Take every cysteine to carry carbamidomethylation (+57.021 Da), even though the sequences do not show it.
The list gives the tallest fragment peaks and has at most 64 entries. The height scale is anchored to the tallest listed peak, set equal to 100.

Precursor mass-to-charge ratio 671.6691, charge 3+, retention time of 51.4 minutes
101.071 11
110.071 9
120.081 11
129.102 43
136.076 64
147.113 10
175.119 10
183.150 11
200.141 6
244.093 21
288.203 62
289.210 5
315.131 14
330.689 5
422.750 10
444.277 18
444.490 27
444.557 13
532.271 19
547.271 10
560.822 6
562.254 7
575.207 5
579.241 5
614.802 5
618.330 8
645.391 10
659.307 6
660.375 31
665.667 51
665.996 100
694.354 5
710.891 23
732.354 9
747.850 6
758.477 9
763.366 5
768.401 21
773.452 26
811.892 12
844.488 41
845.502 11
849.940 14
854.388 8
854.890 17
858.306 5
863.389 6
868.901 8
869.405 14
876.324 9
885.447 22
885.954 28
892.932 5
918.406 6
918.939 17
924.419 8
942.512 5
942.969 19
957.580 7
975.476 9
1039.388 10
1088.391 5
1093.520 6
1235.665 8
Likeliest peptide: QDAYDGKDYIALKEDLR [0.99]
Elemental formula: C88H137N23O31 | Monoisotopic mass: 2011.9851 Da | Mass error: +0.2 ppm | Cleavages seen: 14 of 16 | Neutral mass: 2011.985 Da | Stretches of unproven order: G6-K7, E14-D15
Fragment annotation:
101.071 11 a1
110.071 9 ?
120.081 11 ?
129.102 43 ?
136.076 64 imm. Y
147.113 10 ?
175.119 10 y1
183.150 11 ?
200.141 6 ?
244.093 21 b2
288.203 62 y2
289.210 5 ?
315.131 14 b3
330.689 5 y5++
422.750 10 y7++
444.277 18 ?
444.490 27 ?
444.557 13 ?
532.271 19 y4
547.271 10 ?
560.822 6 y9++
562.254 7 ?
575.207 5 b5-H2O
579.241 5 ?
614.802 5 ?
618.330 8 y10++
645.391 10 ?
659.307 6 ?
660.375 31 y5
665.667 51 precursor-H2O+++
665.996 100 precursor-NH3+++
694.354 5 ?
710.891 23 y12++
732.354 9 b13-H2O++
747.850 6 ?
758.477 9 ?
763.366 5 ?
768.401 21 y13++
773.452 26 y6
811.892 12 ?
844.488 41 y7
845.502 11 ?
849.940 14 y14++
854.388 8 b15-H2O++
854.890 17 b15-NH3++
858.306 5 ?
863.389 6 b15++
868.901 8 ?
869.405 14 ?
876.324 9 b8-NH3
885.447 22 y15++
885.954 28 y15++ 13C
892.932 5 ?
918.406 6 ?
918.939 17 ?
924.419 8 ?
942.512 5 ?
942.969 19 y16++
957.580 7 y8
975.476 9 ?
1039.388 10 b9-NH3
1088.391 5 ?
1093.520 6 ?
1235.665 8 y10

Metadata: Taxon: Homo sapiens. Method used for fragmentation: HCD.